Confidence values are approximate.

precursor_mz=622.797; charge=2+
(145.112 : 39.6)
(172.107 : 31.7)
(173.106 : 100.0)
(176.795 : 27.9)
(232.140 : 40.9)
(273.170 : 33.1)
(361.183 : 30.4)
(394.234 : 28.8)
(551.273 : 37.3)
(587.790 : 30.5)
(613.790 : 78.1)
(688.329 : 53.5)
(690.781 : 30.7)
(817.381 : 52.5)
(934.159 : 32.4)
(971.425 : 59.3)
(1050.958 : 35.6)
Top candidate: QADLENAAAEGR
P(correct): 90%
Lower-ranked matches: none in contention
Chemical formula: C49H81N17O21
Calculated mass: 1243.5793 Da
Matched intensity: 39%
From protein: ABC transporter domain-containing protein (LOC112291235, A9T1J1)
Taxon: Physcomitrium patens
Measured neutral mass: 1243.579 Da
Ions assigned: 172.107: a2, 232.140: y2, 361.183: y3, 613.790: precursor-H2O++, 688.329: y7, 817.381: y8

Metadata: Organism(s): Physcomitrium patens. Experimental condition: material: protonema; treatment: high light; time: 1 h; mixed genotypes: wild type background (plastid roGFP2 sensor line) and gr1 knockout. The digestion used trypsin. Run on Q Exactive, fragmented with HCD.